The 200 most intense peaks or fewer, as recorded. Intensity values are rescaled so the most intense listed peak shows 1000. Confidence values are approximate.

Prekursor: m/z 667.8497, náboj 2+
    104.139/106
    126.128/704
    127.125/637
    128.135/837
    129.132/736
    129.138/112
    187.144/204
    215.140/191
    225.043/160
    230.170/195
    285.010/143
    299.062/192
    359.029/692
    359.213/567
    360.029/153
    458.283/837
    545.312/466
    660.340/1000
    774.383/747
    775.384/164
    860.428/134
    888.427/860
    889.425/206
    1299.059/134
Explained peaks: 126.128 reporter, 127.125 reporter, 128.135 reporter, 129.132 reporter, 129.138 reporter, 215.140 y2-H2O, 230.170 tag ion, 359.213 b1, 458.283 b2, 545.312 b3, 660.340 b4, 774.383 b5, 775.384 b5 isotope, 860.428 a6, 888.427 b6, 889.425 b6 isotope
Proposed sequence: (tmt)-EVSDNNLTLT - confident
Mods: a TMT 6/10/11-plex tag on the N-terminus
Formula: C53[13C]4H96N13[15N]O22
Share of listed intensity explained: 82%
Cleavages seen: 6 of 9
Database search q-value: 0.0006
Protein: Fatty acid-binding protein 3, muscle and heart (fabp3, Q8UVG7)
Organism: Danio rerio
Observed mass: 1333.685 Da
Specificity: one end was not made by the enzyme
Residues whose order the peaks leave open: L7-T10

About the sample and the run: In terms of species, the sample is from Danio rerio. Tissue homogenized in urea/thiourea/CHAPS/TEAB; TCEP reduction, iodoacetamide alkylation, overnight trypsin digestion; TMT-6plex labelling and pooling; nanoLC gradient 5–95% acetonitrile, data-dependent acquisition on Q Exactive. Sample conditions: material: liver; time: 21 days exposure. Digestion was done with trypsin. These spectra were measured on Q Exactive.